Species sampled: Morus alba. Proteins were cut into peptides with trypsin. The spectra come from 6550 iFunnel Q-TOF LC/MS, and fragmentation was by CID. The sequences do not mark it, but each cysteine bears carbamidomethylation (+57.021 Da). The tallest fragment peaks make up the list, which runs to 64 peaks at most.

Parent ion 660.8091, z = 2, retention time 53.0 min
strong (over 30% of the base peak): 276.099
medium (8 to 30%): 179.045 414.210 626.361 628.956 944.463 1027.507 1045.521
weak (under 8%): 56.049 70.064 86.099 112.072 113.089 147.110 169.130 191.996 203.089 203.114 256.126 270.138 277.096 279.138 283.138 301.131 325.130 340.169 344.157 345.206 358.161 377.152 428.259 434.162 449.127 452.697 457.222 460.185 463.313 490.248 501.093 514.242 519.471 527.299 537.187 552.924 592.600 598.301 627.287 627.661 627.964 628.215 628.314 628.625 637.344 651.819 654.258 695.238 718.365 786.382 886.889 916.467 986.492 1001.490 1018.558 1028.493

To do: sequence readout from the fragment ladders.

The precursor at m/z 660.8091 with charge 2+ has a neutral mass of 1319.604 Da.

From the C-terminus, the y series, with water plus one proton (19.018) as its origin:
y1 179.045: +160.027 = C(+57.02)
y2 276.099: +97.054 = P
y3 377.152: +101.053 = T
y? 695.238: +318.086 = a gap, not read here
Gap from the last y ion to MH+: 625.37 = a gap, not read here

From the N-terminus, the b series, with one proton (1.007) as its origin:
b2 301.131: +300.124 = maybe H + Y, or N + W; order not shown
b3 414.210: +113.079 = L/I
b4 527.299: +113.089 = L/I
b5 626.361: +99.062 = V
b6 786.382: +160.021 = C(+57.02)
b8 944.463: +158.081 = maybe A + S, or G + T; order not shown
b9 1045.521: +101.058 = T
From the last b ion to the whole peptide (MH+, less water): 257.08 = maybe C(+57.02) + P; order not shown

The steps fix <gap 300.124>LLVC<gap 158.081>TPC, where a mass stands for residues that they leave open. L is written for L/I.

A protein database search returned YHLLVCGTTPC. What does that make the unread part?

YH weighs 300.122, for the gap of 300.124.
GT weighs 158.069, for the gap of 158.081.
The peptide's calculated mass is 1319.600 Da.

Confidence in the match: 99%
Fragment matches: 70.064 (imm. P) | 86.099 (imm. L/I) | 179.045 (y1) | 276.099 (y2) | 301.131 (b2) | 377.152 (y3) | 414.210 (b3) | 460.185 (y4-H2O) | 514.242 (b9-H2O^2+) | 527.299 (b4) | 626.361 (b5) | 695.238 (y6) | 786.382 (b6) | 916.467 (a8) | 944.463 (b8) | 1027.507 (b9-H2O) | 1045.521 (b9)